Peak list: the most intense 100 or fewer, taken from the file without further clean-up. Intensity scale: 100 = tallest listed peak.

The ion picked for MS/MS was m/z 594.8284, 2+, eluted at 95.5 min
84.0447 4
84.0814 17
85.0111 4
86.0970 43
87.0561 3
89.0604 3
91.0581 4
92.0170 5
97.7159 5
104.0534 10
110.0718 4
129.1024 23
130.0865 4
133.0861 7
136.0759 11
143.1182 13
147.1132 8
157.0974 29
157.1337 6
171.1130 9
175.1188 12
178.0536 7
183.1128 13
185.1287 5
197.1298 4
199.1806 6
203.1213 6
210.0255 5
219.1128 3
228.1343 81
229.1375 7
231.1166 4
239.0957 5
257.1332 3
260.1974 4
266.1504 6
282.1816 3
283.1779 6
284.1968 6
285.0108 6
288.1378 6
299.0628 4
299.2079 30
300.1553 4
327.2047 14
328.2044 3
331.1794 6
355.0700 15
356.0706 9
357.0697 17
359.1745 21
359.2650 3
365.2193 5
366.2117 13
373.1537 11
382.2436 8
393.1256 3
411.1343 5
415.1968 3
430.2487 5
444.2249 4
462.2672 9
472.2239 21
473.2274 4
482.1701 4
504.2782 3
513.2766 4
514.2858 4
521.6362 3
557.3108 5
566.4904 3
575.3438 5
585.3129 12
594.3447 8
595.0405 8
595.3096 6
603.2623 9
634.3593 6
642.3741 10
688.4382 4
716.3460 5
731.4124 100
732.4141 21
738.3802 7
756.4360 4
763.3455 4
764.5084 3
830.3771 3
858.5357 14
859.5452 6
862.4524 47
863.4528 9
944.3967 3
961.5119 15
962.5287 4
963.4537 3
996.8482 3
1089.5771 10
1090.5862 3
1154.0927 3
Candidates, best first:
  VGAVMPSGMVIK	almost certain, 99%
Modified residues: none
Chemical formula: C52H93N13O14S2
Theoretical neutral mass: 1187.6406 Da
Mass error: +1.4 ppm
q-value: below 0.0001
Observed mass: 1187.642 Da
Residues whose order the peaks leave open: S7-M9
Peak assignments:
mz,ion
147.1132,y1
260.1974,y2
359.2650,y3
634.3593,y6
731.4124,y7
366.2117,y7^2
862.4524,y8
961.5119,y9
1089.5771,y11
157.0974,b2
228.1343,b3
327.2047,b4
130.0865,y1-17
129.1024,a2
299.2079,a4
143.1182,int(AV-28)
171.1130,int(AV)
203.1213,int(VM-28)
231.1166,int(VM)
288.1378,int(GMV)
359.1745,int(GAVM)
373.1537,int(MPSG)
472.2239,int(PSGMV)
84.0814,imm K-17
86.0970,imm L/I
104.0534,imm M
229.1375,b3+i
473.2274,int(PSGMV)+i
732.4141,y7+i
863.4528,y8+i
1090.5862,y11+i

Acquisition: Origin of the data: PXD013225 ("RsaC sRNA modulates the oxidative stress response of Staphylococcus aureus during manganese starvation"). The origin of the sample is Staphylococcus aureus. The study examines how the atypical small RNA RsaC of Staphylococcus aureus controls the oxidative stress response, manganese import and nutritional immunity. Label-free proteomics compared cytoplasmic proteins of tested strains grown for 6 h in BHI or in manganese-depleted (chelex-treated) BHI with or without added MnCl2. The sample: material: cytoplasmic proteins; method: label-free nanoLC-MS/MS. Digestion was done with trypsin.